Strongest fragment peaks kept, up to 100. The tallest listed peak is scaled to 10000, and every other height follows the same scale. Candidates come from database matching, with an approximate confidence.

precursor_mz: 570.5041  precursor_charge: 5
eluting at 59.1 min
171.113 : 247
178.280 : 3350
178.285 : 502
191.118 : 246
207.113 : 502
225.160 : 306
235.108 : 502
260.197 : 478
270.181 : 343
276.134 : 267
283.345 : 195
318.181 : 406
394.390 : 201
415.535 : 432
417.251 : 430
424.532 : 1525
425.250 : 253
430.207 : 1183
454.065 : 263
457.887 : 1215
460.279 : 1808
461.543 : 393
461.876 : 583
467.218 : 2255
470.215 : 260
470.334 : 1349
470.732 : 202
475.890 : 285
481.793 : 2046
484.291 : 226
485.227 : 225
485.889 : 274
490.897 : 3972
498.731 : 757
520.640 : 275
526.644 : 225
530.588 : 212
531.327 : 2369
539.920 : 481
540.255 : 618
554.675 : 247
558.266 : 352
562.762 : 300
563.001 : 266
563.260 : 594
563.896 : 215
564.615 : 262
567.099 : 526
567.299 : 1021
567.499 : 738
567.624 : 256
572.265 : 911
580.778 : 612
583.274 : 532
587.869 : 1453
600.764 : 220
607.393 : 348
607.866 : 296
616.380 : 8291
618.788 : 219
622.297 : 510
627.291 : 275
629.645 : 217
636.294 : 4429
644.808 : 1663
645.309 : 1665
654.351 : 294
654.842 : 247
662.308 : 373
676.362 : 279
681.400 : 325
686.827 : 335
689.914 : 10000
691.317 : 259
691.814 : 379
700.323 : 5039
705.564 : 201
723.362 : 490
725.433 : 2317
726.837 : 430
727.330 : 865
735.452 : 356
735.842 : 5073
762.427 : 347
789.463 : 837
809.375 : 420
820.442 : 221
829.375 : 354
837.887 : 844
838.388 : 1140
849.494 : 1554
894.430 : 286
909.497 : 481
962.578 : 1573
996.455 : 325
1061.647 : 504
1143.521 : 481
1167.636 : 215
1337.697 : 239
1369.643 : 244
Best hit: FSSGLHHETFQQAFGLVLNQHPILK
Estimated probability: 0.99
Elemental formula: C132H198N36O35 | Calculated monoisotopic mass: 2847.4820 Da | Error: +0.7 ppm | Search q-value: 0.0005 | From protein: Polyketide synthase PksJ (pksJ, P40806) | Location: 724-748 | Species: Bacillus subtilis | Neutral mass: 2847.484 Da | Stretches of unproven order: F1-S2, S3-T9, P22-I23, L24-K25
Explained peaks: 171.113 (GL internal), 207.113 (a2), 235.108 (b2), 260.197 (y2), 270.181 (GLV internal), 276.134 (FQ internal), 318.181 (FGL internal), 417.251 (FGLV internal), 424.532 (b11³⁺), 425.250 (y7²⁺), 460.279 (y12³⁺), 467.218 (b12³⁺), 470.334 (y4), 481.793 (y8²⁺), 490.897 (b13³⁺), 498.731 (b9²⁺), 526.644 (y14³⁺), 531.327 (y9²⁺), 539.920 (b14³⁺), 540.255 (b14³⁺ iso1), 563.260 (b10-H2O²⁺), 567.099 (precursor-NH3⁵⁺), 567.299 (precursor-NH3⁵⁺ iso1), 567.499 (precursor-NH3⁵⁺ iso2), 572.265 (b10²⁺), 587.869 (y10²⁺), 607.393 (y5), 607.866 (y11-NH3²⁺), 616.380 (y11²⁺), 627.291 (b11-H2O²⁺), 629.645 (b17³⁺), 636.294 (b11²⁺), 681.400 (y12-NH3²⁺), 689.914 (y12²⁺), 691.317 (b12-H2O²⁺), 691.814 (b12-NH3²⁺), 700.323 (b12²⁺), 725.433 (y13²⁺), 726.837 (b13-H2O²⁺), 727.330 (b13-NH3²⁺), 735.452 (y6), 735.842 (b13²⁺), 789.463 (y14²⁺), 809.375 (b14²⁺), 829.375 (b15-NH3²⁺), 837.887 (b15²⁺), 838.388 (b15²⁺ iso1), 849.494 (y7), 894.430 (b16²⁺), 962.578 (y8), 996.455 (b9), 1061.647 (y9), 1143.521 (b10)

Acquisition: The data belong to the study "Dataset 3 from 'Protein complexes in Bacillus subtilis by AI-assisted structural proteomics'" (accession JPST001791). The biological source of the sample is Bacillus subtilis subsp. subtilis str. 168. Conditions of this sample: strain: 168; material: cells, soluble proteome; treatment: in-cell crosslinking with DSSO; extract: crosslinked peptides enriched by cation exchange and size exclusion chromatography. Proteolytic enzyme: trypsin. MS/MS acquired on Orbitrap Fusion Lumos.